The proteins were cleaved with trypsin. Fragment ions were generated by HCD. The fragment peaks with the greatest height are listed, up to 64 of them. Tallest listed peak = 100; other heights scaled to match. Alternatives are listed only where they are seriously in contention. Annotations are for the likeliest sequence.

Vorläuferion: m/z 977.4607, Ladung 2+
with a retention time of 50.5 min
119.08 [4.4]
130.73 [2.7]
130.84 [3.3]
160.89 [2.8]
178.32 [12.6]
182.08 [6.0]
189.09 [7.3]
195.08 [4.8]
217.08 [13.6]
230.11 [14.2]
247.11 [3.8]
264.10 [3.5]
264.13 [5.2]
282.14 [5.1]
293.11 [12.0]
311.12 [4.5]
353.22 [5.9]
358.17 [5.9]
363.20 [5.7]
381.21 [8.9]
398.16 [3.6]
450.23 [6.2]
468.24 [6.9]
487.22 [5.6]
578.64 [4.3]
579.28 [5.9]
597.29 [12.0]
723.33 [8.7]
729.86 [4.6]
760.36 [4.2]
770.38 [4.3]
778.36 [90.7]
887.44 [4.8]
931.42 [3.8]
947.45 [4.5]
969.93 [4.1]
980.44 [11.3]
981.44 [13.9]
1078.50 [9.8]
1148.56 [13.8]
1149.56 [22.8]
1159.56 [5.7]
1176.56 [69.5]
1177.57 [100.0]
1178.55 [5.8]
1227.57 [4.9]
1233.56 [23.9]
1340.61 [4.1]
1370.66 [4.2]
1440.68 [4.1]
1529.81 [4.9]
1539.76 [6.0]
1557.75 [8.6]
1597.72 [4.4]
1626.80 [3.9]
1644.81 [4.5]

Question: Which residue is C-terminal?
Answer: Y, that is, tyrosine.

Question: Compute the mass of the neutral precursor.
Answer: 1952.907 Da = 2 × (m/z − 1.00728).

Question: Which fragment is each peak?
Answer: 182.08 y1; 311.12 y2; 398.16 y3; 778.36 y7; 230.11 b2; 358.17 b3; 487.22 b4; 980.44 b8; 1176.56 b10; 1370.66 b12; 293.11 y2-H2O; 760.36 y7-H2O; 1440.68 b13-NH3; 1539.76 b14-NH3; 770.38 b14-NH3^2+; 1148.56 a10; 189.09 int. SE-CO; 217.08 int. SE; 381.21 int. VPPS; 468.24 int. PPSVS; 597.29 int. PPSVSE; 981.44 b8 M+1; 1177.57 b10 M+1

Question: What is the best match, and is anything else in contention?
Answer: TQQEQIDHPVPPSVSEY
How sure: almost certain
Close rivals: none